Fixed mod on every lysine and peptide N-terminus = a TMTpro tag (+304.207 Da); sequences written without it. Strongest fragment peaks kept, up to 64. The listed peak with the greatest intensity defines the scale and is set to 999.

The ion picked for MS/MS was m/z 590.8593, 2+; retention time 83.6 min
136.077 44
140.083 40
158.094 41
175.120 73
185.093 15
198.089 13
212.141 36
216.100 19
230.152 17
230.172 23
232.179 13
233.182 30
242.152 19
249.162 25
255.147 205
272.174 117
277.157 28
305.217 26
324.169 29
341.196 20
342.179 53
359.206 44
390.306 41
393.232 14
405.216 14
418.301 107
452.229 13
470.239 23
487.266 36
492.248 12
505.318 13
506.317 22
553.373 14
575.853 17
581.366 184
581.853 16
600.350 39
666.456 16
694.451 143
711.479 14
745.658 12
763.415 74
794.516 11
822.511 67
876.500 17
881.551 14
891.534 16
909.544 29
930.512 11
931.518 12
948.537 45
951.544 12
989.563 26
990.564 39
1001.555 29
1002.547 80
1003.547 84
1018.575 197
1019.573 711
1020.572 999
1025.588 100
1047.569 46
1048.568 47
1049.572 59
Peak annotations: 175.120 y1 +R, 272.174 y2 +P, 359.206 y3 +S, 487.266 y4 +Q, 600.350 y5 +L, 763.415 y6 +Y, 418.301 b1 +L, 581.366 b2 +Y, 694.451 b3 +L, 822.511 b4 +Q, 909.544 b5 +S, 158.094 y1-NH3, 255.147 y2-NH3, 341.196 y3-H2O, 342.179 y3-NH3, 470.239 y4-NH3, 891.534 b5-H2O, 989.563 b6-NH3, 390.306 a1, 553.373 a2, 666.456 a3, 794.516 a4, 881.551 a5, 581.853 prec-H2O^2, 405.216 YLQ internal, 492.248 YLQS internal, 136.077 Y immonium, 305.217 whole tag
Proposed peptide: LYLQSPR (99%)
Formula: C48[13C]7H90N12[15N]2O14 | Monoisotopic mass: 1179.6936 Da | Mass error: +8.8 ppm | Intensity explained: 34% | Bonds covered: 6 of 6 | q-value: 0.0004 | Source protein: Plakophilin-4 (Pkp4, Q68FH0) | Residues: 1129-1135 | Taxon: Mus musculus | Measured neutral mass: 1179.704 Da | Stretches of unproven order: none

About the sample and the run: The sample derives from Mus musculus. Conditions of this sample: run type: fraction series; material: hippocampus; fraction: 7. Protease: trypsin. Spectra were recorded on Orbitrap Exploris 480 using HCD fragmentation.